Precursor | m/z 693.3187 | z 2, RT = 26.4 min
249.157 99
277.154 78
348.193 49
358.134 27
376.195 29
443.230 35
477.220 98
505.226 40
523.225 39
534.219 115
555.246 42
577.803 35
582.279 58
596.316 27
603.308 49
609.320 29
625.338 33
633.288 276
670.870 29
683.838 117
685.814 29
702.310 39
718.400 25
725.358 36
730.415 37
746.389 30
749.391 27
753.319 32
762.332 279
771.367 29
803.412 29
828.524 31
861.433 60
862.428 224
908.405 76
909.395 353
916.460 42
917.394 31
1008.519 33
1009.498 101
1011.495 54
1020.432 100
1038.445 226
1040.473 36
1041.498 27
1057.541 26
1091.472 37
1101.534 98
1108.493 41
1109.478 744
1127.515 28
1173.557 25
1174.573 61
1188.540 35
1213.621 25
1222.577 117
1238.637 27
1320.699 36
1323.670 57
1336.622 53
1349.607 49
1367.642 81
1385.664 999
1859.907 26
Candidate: YLAEFQ(deam)VDDER 99%
PTMs: deamidation on Q6; Molecular formula: C61H88N14O23; Share of listed intensity explained: 43%; Backbone bonds with an ion: 7 of 10; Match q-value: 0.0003
Annotated peaks: 249.157 is a2, 277.154 is b2, 348.193 is b3, 534.219 is y4, 555.246 is y9++, 633.288 is y5, 762.332 is y6, 909.395 is y7, 1020.432 is y8-H2O, 1038.445 is y8, 1091.472 is y9-H2O, 1109.478 is y9, 1222.577 is y10

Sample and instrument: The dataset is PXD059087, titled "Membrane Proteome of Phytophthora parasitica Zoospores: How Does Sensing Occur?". Sampled organism(s): Phytophthora nicotianae. The sample: material: zoospore flagella membrane fraction; time: zoospore stage; medium: V8 liquid medium, then 2% water agar for 7 days, zoospores released in water; extract: membrane-enriched (Mem-PER), SDS-PAGE gel band in-gel tryptic digest. Digested with trypsin. The measurements were made on timsTOF Pro.